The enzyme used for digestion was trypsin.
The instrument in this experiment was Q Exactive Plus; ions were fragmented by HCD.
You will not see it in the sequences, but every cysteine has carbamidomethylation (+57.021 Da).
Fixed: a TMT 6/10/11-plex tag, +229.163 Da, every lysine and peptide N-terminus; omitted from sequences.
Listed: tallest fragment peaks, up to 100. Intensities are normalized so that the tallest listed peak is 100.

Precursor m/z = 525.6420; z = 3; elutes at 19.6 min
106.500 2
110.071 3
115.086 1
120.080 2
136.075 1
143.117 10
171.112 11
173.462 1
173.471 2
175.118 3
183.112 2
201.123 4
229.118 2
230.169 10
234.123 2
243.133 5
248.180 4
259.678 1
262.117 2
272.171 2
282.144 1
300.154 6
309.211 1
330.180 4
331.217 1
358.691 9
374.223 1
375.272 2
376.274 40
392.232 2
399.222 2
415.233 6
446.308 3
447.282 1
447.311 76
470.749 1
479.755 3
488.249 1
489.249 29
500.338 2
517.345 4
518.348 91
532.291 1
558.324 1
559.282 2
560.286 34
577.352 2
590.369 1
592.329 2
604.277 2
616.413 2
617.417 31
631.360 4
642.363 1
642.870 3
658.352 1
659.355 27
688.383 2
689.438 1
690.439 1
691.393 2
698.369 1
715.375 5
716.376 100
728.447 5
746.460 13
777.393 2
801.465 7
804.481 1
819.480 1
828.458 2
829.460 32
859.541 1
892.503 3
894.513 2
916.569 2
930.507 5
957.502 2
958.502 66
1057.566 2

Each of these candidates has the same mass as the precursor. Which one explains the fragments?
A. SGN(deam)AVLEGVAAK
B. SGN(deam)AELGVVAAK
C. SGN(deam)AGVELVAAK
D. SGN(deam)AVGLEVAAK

Selected: D, SGN(deam)AVGLEVAAK.

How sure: 99%
What each peak is: 376.274 (y1), 447.311 (y2), 518.348 (y3), 259.678 (y3²⁺), 617.417 (y4), 309.211 (y4²⁺), 746.460 (y5), 859.541 (y6), 916.569 (y7), 374.223 (b2), 489.249 (b3), 560.286 (b4), 659.355 (b5), 716.376 (b6), 829.460 (b7), 958.502 (b8), 1057.566 (b9), 500.338 (y3-H2O), 728.447 (y5-H2O), 698.369 (b6-H2O), 532.291 (a4), 631.360 (a5), 688.383 (a6), 801.465 (a7), 930.507 (a8), 143.117 (int. AV-CO), 171.112 (int. AV), 201.123 (int. EV-CO), 229.118 (int. EV), 243.133 (int. LE), 282.144 (int. GLE-H2O), 300.154 (int. GLE), 399.222 (int. VGLE), 230.169 (whole tag)